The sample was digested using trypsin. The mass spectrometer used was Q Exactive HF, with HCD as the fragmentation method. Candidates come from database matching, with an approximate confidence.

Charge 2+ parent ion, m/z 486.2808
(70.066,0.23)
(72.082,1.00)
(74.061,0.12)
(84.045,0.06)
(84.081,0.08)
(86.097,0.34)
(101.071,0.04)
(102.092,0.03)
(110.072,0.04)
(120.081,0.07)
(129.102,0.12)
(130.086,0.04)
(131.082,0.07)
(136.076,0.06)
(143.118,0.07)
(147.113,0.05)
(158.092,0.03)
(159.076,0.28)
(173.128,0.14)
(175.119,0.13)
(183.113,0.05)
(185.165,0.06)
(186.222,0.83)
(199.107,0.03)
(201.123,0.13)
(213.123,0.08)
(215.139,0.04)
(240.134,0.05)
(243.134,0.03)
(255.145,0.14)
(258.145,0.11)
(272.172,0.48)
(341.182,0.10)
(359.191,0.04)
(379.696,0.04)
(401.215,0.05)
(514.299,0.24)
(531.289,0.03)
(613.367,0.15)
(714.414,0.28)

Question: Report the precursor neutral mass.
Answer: With 1.00728 as the proton mass, (m/z − 1.00728) × 2 = 970.547 Da.

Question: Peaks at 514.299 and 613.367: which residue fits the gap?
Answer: Spacing 99.068 -> valine (V), residue mass 99.068.

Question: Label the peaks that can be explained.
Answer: y1 +R = 175.119; y2 +P = 272.172; y3 +E = 401.215; y4 +I = 514.299; y5 +V = 613.367; y6 +T = 714.414; b2 +TG = 159.076; b3 +V = 258.145; b4 +T = 359.191; y1-NH3 = 158.092; y2-NH3 = 255.145; b3-H2O = 240.134; b4-H2O = 341.182; a1 = 74.061; a2 = 131.082; internal VT-CO = 173.128; internal VT-H2O = 183.113; internal VT = 201.123; internal IE-CO = 215.139; internal IE = 243.134; immonium P = 70.066; immonium V = 72.082; immonium E-H2O = 84.045; immonium L/I = 86.097

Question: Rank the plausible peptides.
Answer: TGVTVIEPR
Certainty: 99%

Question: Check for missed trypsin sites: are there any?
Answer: No missed sites.

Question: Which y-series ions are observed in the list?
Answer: y1, y2, y3, y4, y5 and y6.

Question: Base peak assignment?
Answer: m/z 72.082 is labelled immonium V, which refers to the immonium ion of valine.

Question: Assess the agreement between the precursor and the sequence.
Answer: Computed m/z 486.2796, giving +2.4 ppm error.